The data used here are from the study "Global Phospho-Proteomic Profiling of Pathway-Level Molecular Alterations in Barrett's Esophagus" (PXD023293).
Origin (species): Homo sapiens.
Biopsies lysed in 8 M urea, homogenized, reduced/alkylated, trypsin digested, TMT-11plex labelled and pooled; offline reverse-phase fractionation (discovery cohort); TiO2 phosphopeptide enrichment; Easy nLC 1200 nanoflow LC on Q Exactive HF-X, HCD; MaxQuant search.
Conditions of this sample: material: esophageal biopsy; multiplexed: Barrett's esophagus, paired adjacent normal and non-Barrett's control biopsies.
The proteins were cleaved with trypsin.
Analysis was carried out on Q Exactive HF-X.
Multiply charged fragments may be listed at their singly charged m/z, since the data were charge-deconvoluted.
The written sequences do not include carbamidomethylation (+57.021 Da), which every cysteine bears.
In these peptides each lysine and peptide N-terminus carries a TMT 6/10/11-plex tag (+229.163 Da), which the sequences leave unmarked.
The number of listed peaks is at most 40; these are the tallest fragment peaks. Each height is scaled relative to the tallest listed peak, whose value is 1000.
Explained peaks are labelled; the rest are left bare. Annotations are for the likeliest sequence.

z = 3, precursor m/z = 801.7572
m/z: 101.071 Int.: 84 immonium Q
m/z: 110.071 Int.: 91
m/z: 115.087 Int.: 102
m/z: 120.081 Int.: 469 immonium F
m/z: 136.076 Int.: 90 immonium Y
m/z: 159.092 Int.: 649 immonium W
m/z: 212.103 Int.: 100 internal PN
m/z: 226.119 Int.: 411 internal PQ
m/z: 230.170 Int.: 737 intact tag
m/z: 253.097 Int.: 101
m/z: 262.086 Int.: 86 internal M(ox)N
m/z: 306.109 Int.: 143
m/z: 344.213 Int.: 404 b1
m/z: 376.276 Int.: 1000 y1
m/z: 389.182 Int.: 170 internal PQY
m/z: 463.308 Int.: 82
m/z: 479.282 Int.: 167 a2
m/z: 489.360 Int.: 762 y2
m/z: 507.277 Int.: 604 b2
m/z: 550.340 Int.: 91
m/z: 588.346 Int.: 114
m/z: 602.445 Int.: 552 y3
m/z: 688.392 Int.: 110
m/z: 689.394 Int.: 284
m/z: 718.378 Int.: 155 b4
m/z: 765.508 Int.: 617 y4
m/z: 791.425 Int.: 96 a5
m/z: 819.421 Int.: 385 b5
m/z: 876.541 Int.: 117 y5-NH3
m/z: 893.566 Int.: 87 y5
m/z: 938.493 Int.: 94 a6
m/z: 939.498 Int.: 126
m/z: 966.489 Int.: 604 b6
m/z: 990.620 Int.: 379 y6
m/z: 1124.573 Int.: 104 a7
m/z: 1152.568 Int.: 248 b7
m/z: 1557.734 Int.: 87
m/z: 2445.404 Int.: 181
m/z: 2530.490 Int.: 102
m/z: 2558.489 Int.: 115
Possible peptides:
1. NYPNTFWM(ox)NPQYLIK (prob. 99%)
Mods: oxidation on M8 | Formula: C108[13C]8H169N23[15N]2O28S | Theoretical neutral mass: 2402.2499 Da | Precursor mass error: -0.0 ppm | Intensity explained: 84% | Bond coverage: 12 of 14 | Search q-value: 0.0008 | Protein: Calpain-2 catalytic subunit (CAPN2, P17655) | Protein positions: 376-390 | Species: Homo sapiens | Order not shown by the fragments: P3-N4, M8-N9